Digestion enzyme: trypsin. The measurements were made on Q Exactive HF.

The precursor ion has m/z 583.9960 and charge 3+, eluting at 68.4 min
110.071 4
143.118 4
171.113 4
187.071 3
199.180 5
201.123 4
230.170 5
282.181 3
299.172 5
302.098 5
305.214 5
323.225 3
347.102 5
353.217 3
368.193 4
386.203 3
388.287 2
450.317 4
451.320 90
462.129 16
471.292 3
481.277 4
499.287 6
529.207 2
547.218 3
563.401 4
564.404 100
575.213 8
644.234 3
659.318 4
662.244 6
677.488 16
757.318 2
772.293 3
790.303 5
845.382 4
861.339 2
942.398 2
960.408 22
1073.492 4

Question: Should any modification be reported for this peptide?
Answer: Yes. To report: carbamidomethylation on C6 and a TMTpro tag on K13.

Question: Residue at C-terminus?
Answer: Lysine, K.

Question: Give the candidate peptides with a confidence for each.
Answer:
- VAQSLC[Carbamidomethyl]GEDLIIK[TMTpro] (high)

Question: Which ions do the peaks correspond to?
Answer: 451.320: y1, 564.404: y2, 677.488: y3, 171.113: b2, 299.172: b3, 386.203: b4, 499.287: b5, 659.318: b6, 845.382: b8, 960.408: b9, 1073.492: b10, 368.193: b4-H2O, 481.277: b5-H2O, 942.398: b9-H2O, 143.118: a2, 471.292: a5, 187.071: GE internal, 201.123: SL internal, 302.098: GED internal, 347.102: C[Carbamidomethyl]GE internal, 462.129: C[Carbamidomethyl]GED internal, 305.214: intact tag

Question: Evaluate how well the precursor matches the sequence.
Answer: A theoretical m/z of 583.9962 puts the error at -0.3 ppm.

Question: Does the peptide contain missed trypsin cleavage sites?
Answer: None.